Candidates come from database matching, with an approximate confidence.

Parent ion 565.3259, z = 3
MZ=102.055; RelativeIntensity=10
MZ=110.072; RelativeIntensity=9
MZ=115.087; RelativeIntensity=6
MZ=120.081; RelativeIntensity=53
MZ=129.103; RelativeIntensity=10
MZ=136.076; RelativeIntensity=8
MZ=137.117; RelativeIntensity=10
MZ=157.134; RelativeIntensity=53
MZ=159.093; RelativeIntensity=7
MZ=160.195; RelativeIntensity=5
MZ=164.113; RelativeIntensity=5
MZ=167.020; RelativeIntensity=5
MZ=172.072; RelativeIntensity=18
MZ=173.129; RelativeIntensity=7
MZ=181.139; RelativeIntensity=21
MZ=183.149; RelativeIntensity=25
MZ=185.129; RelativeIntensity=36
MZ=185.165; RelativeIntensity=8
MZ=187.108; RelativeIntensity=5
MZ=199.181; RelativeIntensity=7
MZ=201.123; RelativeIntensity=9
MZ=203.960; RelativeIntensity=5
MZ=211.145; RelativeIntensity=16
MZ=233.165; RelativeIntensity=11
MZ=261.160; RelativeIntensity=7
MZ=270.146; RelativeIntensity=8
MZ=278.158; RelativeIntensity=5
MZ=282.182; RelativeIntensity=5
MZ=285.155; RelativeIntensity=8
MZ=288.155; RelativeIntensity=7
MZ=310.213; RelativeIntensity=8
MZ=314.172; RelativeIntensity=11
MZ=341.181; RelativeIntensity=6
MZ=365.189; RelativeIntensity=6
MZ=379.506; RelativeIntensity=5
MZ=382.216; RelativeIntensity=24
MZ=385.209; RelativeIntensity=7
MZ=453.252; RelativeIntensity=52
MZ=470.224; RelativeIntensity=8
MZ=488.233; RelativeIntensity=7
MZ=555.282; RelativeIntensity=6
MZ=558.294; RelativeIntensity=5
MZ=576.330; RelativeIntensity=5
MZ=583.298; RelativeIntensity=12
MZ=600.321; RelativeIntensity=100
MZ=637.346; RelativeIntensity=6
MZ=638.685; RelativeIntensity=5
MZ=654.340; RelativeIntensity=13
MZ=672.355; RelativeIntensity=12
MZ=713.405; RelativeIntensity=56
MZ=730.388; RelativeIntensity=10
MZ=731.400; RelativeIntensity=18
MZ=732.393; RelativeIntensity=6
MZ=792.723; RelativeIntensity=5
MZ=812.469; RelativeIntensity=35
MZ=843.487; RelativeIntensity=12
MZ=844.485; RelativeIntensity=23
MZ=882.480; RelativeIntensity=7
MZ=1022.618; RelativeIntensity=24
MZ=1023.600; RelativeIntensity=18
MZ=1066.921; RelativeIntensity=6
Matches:
#1 ALESSIAPIVIFASNR(+6)	almost certain
Elemental formula: C70[13C]6H126N20O23 | Error: +3.1 ppm | Intensity explained: 70% | Cleavages seen: 10 of 15 | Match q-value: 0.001 | From protein: RuvB-like 1 (RUVBL1, Q9Y265) | Protein positions: 318-333 | Measured neutral mass: 1692.956 Da | Order not fixed by the main ion series: A1-L2, I6-A7, P8-I9, S14-N15
Ion assignments:
181.14: y1
382.22: y3
453.25: y4
600.32: y5
713.41: y6
812.47: y7
1022.62: y9
185.13: b2
314.17: b3
488.23: b5
672.36: b7
164.11: y1-17
278.16: y2-17
365.19: y3-17
470.22: b5-18
654.34: b7-18
157.13: a2
173.13: internal-SI-28
183.15: internal-PI-28
201.12: internal-SI
211.15: internal-PI
233.17: internal-IF-28
261.16: internal-IF
270.15: internal-SSI-18
282.18: internal-IAP
288.16: internal-SSI
310.21: internal-PIV
102.06: imm(E)
120.08: imm(F)

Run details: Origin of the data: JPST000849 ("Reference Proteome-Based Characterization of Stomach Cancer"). Sample from Homo sapiens. Conditions of this sample: strain: SNU-1; material: cells; health: stomach cancer; fraction: fraction 7. The protease here was trypsin. MS instrument: Q Exactive | fragmentation: HCD.